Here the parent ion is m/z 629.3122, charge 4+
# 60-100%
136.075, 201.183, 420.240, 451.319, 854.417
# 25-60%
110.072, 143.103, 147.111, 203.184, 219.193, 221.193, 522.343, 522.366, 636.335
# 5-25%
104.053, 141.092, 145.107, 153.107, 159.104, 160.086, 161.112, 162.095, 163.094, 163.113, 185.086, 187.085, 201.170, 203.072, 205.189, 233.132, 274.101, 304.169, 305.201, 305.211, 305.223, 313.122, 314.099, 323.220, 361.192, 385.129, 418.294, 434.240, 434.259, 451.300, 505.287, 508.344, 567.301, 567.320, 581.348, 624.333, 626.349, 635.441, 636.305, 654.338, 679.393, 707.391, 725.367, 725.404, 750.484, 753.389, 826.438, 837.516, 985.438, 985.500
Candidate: [iTRAQ8plex]-DFSAEMQSDAYQSDIAK[iTRAQ8plex]
Certainty: fairly high, 90%
Formula: C94[13C]14H168N26[15N]2O38S | Theoretical neutral mass: 2513.2205 Da | Matched intensity: 35% | Backbone bonds with an ion: 7 of 16 | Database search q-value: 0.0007 | Protein: Serine hydroxymethyltransferase (Ahy_A07g036655, A0A445CGM8) | Observed mass: 2513.220 Da | Stretches of unproven order: M6-D14, I15-A16
Fragment assignments:
104.05  imm M
136.08  imm Y
274.10  internal SDA
305.21  whole tag
420.24  b1
451.32  y1
567.30  b2
626.35  a3
635.44  y3
636.34  b3-H2O
654.34  b3
725.37  b4
854.42  b5

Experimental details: The sample derives from Arachis hypogaea. Sample details: run type: fraction series; material: shell; extract: high-pH reversed-phase peptide fraction; itraq channels: mixed treatment conditions. Digestion protease: trypsin. MS used: TripleTOF 5600.